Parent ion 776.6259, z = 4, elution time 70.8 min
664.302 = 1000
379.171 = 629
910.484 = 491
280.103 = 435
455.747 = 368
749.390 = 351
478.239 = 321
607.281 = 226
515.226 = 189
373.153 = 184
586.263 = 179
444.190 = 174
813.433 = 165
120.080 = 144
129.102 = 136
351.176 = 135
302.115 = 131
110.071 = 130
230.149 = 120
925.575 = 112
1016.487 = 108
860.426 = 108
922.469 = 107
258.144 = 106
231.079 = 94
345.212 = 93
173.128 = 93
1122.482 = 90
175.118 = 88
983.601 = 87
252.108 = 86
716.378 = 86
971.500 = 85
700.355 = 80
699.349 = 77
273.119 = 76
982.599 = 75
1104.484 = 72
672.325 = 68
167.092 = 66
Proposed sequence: [+27.9949]-MAAAAAALSGAGTPPAGGGAGGGGAGGGGSPPGGWAVAR
Estimated probability: 40%
Fragment assignments: 910.484 is y(9), 455.747 is y(9)(2+), 515.226 is b(6), 373.153 is b(4), 586.263 is b(7), 444.190 is b(5), 813.433 is y(8), 302.115 is b(3), 1016.487 is y(26)(2+), 258.144 is LSG internal, 231.079 is b(2), 175.118 is y(1), 716.378 is y(7), 699.349 is b(8), 273.119 is SGAG internal

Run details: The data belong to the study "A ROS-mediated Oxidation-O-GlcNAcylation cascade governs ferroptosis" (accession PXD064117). Taxonomy: Homo sapiens. Conditions of this sample: material: immunoprecipitated FOXK2 protein; extract: FOXK2 immunoprecipitation, S-Trap digest. Digestion: trypsin. Peptides were fragmented with HCD and the spectra were recorded on Orbitrap Fusion Lumos.